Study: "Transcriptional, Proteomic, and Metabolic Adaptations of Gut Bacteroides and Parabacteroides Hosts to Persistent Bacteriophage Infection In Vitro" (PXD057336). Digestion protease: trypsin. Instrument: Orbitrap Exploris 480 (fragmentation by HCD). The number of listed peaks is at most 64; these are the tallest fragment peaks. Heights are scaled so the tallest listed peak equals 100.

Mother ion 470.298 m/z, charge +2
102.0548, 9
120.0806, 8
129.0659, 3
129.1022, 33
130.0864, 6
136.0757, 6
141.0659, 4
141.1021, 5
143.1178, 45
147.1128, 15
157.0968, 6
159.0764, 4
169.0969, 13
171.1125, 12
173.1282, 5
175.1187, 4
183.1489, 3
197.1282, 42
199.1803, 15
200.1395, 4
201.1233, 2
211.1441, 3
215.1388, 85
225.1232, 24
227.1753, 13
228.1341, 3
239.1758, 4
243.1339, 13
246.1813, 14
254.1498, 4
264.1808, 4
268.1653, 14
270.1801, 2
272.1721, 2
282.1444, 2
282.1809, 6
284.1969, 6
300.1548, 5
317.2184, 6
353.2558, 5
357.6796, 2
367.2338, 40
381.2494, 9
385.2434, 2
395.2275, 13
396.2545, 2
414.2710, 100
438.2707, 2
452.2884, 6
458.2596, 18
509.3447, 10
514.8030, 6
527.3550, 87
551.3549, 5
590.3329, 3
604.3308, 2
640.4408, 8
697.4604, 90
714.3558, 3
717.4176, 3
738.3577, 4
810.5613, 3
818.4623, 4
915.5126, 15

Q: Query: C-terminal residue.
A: Lysine, symbol K.

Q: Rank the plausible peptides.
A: ELGILPAVK
Match confidence: confident

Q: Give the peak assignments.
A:
- y1+, 147.1128
- y2+, 246.1813
- y3+, 317.2184
- y4+, 414.2710
- y5+, 527.3550
- y5++, 264.1808
- y6+, 640.4408
- y7+, 697.4604
- b2+, 243.1339
- b3+, 300.1548
- y1-H2O+, 129.1022
- y1-NH3+, 130.0864
- b2-H2O+, 225.1232
- b3-H2O+, 282.1444
- b4-H2O+, 395.2275
- a1+, 102.0548
- a2+, 215.1388
- internal-PA-CO, 141.1021
- internal-LG-CO, 143.1178
- internal-PA, 169.0969
- internal-LG, 171.1125
- internal-LP-CO, 183.1489
- internal-IL-CO, 199.1803
- internal-LP, 211.1441
- internal-IL, 227.1753
- internal-PAV, 268.1653
- internal-LPA, 282.1809
- internal-LGI, 284.1969
- internal-GILP, 381.2494
Probable co-eluting peptide: GVLILPTLEEAKK [z=3] - b2+ 157.0968, b3+ 270.1801, y5+ 604.3308, y6+ 717.4176, y7+ 818.4623, y8+ 915.5126